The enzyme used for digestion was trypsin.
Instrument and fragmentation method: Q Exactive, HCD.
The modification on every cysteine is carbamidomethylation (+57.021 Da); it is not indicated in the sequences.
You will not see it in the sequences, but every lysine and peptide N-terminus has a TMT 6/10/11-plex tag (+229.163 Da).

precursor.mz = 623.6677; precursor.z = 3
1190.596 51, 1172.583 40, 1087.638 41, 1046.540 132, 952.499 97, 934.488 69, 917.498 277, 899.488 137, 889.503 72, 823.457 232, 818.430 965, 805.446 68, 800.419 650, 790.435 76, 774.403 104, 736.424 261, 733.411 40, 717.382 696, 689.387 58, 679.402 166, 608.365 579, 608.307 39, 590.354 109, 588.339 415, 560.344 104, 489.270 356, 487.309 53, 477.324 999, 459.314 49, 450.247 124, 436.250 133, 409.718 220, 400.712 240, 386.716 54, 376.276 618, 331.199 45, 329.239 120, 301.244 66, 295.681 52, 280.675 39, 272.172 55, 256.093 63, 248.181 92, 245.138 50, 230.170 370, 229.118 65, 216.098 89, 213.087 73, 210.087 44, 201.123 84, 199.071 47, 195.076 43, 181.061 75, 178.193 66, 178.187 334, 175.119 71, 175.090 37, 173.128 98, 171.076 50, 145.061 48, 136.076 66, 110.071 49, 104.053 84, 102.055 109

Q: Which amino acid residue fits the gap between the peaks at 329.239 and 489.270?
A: The peaks are 160.031 apart, matching cysteine (C) with carbamidomethylation with residue mass 160.031.

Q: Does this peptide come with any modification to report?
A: No, there is none to report.

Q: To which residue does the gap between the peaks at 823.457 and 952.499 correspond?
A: Difference 129.042, in line with glutamate (E) (residue mass 129.043).

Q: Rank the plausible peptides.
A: VCVETVESGAMTK, almost certain

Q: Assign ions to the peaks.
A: 102.055 -> immonium E, 104.053 -> immonium M, 145.061 -> int(SG), 173.128 -> int(TV-CO), 201.123 -> int(TV), 216.098 -> int(SGA), 229.118 -> int(VE), 230.170 -> tag ion, 295.681 -> y3-H2O^2, 301.244 -> a1, 329.239 -> b1, 331.199 -> y4-H2O^2, 376.276 -> y1, 459.314 -> y2-H2O, 477.324 -> y2, 489.270 -> b2, 560.344 -> a3, 588.339 -> b3, 590.354 -> y3-H2O, 608.365 -> y3, 679.402 -> y4, 689.387 -> a4, 717.382 -> b4, 736.424 -> y5, 790.435 -> a5, 800.419 -> b5-H2O, 805.446 -> y6-H2O, 818.430 -> b5, 823.457 -> y6, 889.503 -> a6, 899.488 -> b6-H2O, 917.498 -> b6, 934.488 -> y7-H2O, 952.499 -> y7, 1046.540 -> b7, 1172.583 -> b9-H2O, 1190.596 -> b9

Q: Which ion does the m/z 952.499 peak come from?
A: m/z 952.499 is identified as y7, representing the last 7 residues (ESGAMTK), charge 1+.

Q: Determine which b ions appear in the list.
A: b1, b2, b3, b4, b5, b6, b7 and b9.